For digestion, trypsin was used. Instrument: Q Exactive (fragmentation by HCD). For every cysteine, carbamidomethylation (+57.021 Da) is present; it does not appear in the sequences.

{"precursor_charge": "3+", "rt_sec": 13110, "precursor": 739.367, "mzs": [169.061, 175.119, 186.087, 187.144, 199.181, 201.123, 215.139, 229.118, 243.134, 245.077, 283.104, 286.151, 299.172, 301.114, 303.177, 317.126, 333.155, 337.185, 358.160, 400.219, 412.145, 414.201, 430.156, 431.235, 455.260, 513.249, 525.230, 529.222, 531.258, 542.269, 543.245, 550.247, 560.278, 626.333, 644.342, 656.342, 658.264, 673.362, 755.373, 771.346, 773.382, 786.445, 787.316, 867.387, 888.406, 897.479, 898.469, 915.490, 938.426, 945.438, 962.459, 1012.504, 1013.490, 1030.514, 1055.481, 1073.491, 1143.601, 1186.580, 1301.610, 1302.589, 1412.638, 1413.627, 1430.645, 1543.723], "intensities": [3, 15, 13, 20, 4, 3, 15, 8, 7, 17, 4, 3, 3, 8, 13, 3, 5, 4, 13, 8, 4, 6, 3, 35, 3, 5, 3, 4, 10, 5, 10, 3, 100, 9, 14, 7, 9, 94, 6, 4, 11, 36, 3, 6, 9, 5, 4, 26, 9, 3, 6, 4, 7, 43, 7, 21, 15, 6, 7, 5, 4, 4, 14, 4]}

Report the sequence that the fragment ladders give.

At charge 3+, a precursor m/z of 739.367 gives a neutral mass of 2215.079 Da.

y ions read from the C-terminal end; the starting point is water plus a proton (19.018):
y1 175.119: +156.101 = R
y2 303.177: +128.058 = Q
y3 431.235: +128.058 = Q
y4 560.278: +129.043 = E
y5 673.362: +113.084 = L/I
y6 786.445: +113.083 = L/I
y7 915.490: +129.045 = E
y8 1030.514: +115.024 = D
y9 1143.601: +113.087 = L/I
Going from the last y ion to the whole peptide (MH+): 1072.49 = an open gap

With a proton (1.007) as the starting point, the b ladder from the N-terminus reads:
b2 215.139: +214.132 = a gap (could be L/I + T, in either order)
b4 400.219: +185.080 = a gap (could be A + N, or G + Q, in either order)
b5 531.258: +131.039 = M
b6 644.342: +113.084 = L/I
b7 773.382: +129.040 = E
b8 888.406: +115.024 = D
b9 945.438: +57.032 = G
b10 1073.491: +128.053 = Q
b11 1186.580: +113.089 = L/I
b12 1301.610: +115.030 = D
b13 1430.645: +129.035 = E
b14 1543.723: +113.078 = L/I

Partial sequence: {214.132}{185.080}MLEDGQLDELLEQQR. Leu and Ile weigh the same, so both are written L.

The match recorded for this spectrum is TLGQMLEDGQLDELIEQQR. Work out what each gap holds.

TL accounts for the 214.132 gap (calc. 214.132).
GQ accounts for the 185.080 gap (calc. 185.080).
The peptide's calculated mass is 2215.079 Da.

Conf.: high
Marked peaks: [(175.119, "y1+"), (303.177, "y2+"), (431.235, "y3+"), (560.278, "y4+"), (673.362, "y5+"), (337.185, "y5++"), (786.445, "y6+"), (915.490, "y7+"), (1030.514, "y8+"), (1143.601, "y9+"), (215.139, "b2+"), (400.219, "b4+"), (531.258, "b5+"), (644.342, "b6+"), (773.382, "b7+"), (888.406, "b8+"), (945.438, "b9+"), (1073.491, "b10+"), (1186.580, "b11+"), (1301.610, "b12+"), (1430.645, "b13+"), (1543.723, "b14+"), (286.151, "y2-NH3+"), (542.269, "y4-H2O+"), (897.479, "y7-H2O+"), (898.469, "y7-NH3+"), (1012.504, "y8-H2O+"), (1013.490, "y8-NH3+"), (513.249, "b5-H2O+"), (626.333, "b6-H2O+"), (755.373, "b7-H2O+"), (1055.481, "b10-H2O+"), (1412.638, "b13-H2O+"), (1413.627, "b13-NH3+"), (187.144, "a2+"), (186.087, "int GQ"), (201.123, "int LD-CO"), (229.118, "int LD"), (243.134, "int LE"), (245.077, "int ED"), (299.172, "int LGQ"), (301.114, "int DGQ"), (317.126, "int GQM"), (358.160, "int LED"), (414.201, "int DGQL"), (430.156, "int EDGQ")]